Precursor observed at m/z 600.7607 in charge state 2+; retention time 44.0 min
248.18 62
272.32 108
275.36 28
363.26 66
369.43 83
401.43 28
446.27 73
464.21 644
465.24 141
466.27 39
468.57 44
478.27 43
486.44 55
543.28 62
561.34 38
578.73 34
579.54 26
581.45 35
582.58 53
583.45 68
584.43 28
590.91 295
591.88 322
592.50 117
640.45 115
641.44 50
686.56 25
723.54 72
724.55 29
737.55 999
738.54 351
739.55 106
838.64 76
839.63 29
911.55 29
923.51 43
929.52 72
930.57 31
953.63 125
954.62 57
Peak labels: 272.32 is y2 +PR; 640.45 is y5 +PPC[+71.0371]; 737.55 is y6 +P; 369.43 is y6^2+; 838.64 is y7 +T; 953.63 is y8 +D; 248.18 is b2 +SC[+57.0215]; 363.26 is b3 +D; 464.21 is b4 +T; 561.34 is b5 +P; 929.52 is b8 +PPC[+71.0371]; 911.55 is b8-H2O; 591.88 is precursor-H2O^2+; 465.24 is b4 isotope; 641.44 is y5 isotope; 738.54 is y6 isotope; 839.63 is y7 isotope; 930.57 is b8 isotope; 954.62 is y8 isotope
Candidates, best first: {"SC[+57.0215]DTPPPC[+71.0371]PR": "fair, 70%"}
Precursor neutral mass: 1199.507 Da

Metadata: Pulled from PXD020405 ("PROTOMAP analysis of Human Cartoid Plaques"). organism=Homo sapiens. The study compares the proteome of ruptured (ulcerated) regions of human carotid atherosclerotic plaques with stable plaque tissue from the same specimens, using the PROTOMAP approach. The peptides come from proteins digested with trypsin. Fragmentation was carried out by CID. The fragment scans are low resolution (about ±0.5 m/z).